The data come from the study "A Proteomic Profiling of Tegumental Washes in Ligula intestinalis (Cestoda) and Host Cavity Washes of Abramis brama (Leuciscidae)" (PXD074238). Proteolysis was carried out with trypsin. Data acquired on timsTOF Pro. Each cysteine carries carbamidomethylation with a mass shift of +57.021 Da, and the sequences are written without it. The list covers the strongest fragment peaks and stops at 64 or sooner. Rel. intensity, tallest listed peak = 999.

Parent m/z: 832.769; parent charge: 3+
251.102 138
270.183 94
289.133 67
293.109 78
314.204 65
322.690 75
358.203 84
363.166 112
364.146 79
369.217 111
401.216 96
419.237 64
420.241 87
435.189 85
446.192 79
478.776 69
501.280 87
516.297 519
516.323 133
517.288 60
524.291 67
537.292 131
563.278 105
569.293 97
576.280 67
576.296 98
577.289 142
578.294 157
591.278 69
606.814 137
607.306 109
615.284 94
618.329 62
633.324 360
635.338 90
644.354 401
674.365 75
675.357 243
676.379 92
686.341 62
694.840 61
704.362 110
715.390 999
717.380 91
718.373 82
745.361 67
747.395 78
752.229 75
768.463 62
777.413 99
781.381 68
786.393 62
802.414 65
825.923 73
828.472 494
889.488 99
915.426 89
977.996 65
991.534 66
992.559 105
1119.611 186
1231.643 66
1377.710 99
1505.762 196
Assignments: y3 +LMR (419.237) | y4 +P (516.297) | y5 +Q (644.354) | y6 +A (715.390) | y6^2+ (358.203) | y7 +L (828.472) | y8 +Y (991.534) | y10 +GA (1119.611) | b3 +LGV (270.183) | b6 +AYE (633.324) | b7 +A (704.362) | b14 (1377.710) | b16 +GA (1505.762) | y2-NH3 (289.133) | b7-H2O (686.341) | int(TGFG) (363.166) | int(AYEA) (435.189)
Likeliest peptide: LGVAYEAPTVATGFGAYLAQPLMR
Certainty: 0.90
Modifications: none
Calculated mass: 2495.2883 Da
Matched intensity: 48%
Observed mass: 2495.285 Da
Residues the ladder does not order: L1-V3, A4-E6, P8-F14, G15-A16, L22-R24